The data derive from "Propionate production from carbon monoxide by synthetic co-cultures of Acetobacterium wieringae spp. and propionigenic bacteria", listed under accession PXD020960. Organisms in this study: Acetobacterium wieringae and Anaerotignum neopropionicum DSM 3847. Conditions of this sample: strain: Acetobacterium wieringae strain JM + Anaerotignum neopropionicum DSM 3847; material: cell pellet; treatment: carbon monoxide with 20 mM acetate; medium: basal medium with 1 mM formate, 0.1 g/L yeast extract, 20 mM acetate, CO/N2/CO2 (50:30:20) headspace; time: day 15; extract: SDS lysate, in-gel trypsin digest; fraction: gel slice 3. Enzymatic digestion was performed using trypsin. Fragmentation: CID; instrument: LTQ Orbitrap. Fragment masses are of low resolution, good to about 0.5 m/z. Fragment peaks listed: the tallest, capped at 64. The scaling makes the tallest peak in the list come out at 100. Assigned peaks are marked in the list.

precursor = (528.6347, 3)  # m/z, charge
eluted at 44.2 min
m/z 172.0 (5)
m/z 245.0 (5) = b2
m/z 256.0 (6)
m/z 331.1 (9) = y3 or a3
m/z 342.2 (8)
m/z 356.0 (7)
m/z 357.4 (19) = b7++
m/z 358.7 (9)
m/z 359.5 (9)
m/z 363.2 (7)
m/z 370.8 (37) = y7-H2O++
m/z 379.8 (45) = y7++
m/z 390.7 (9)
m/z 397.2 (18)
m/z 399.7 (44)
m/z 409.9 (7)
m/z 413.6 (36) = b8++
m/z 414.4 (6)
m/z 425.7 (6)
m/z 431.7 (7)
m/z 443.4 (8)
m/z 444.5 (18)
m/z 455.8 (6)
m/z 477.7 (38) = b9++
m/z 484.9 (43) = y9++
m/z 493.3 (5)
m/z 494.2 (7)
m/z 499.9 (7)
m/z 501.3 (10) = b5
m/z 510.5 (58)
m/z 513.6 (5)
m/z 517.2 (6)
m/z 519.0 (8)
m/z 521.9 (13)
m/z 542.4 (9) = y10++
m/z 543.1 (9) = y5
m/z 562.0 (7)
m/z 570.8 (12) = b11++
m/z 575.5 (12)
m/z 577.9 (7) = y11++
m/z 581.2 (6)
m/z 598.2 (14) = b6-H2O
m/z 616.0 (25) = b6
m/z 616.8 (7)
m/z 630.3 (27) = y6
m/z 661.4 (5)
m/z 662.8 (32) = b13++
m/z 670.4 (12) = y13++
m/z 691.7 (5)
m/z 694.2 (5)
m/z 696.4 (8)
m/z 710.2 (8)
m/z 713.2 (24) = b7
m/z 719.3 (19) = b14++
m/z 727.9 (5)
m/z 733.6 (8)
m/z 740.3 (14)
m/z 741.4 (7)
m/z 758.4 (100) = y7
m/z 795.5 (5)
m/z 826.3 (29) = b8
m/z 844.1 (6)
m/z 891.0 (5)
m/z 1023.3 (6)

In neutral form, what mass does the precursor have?
Mass (neutral) 1582.882 Da, computed as (m/z − 1.00728) × 3.

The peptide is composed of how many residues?
The peptide is 15 residues long.

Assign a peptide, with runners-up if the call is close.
{"MLNAADPIQSVIALK": "very strong"}

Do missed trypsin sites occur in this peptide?
There are none.

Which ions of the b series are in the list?
b2, b5, b6, b7, b8, b9, b11, b13 and b14.

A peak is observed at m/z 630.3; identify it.
The peak at m/z 630.3 is assigned to y6, which represents the last 6 residues (SVIALK), charge 1+.

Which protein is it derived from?
Modulator of FtsH protease HflK (hflK, A0A1F2PEB1, Acetobacterium wieringae), residues 255 to 269 (not unique: other genes encoding it, 1).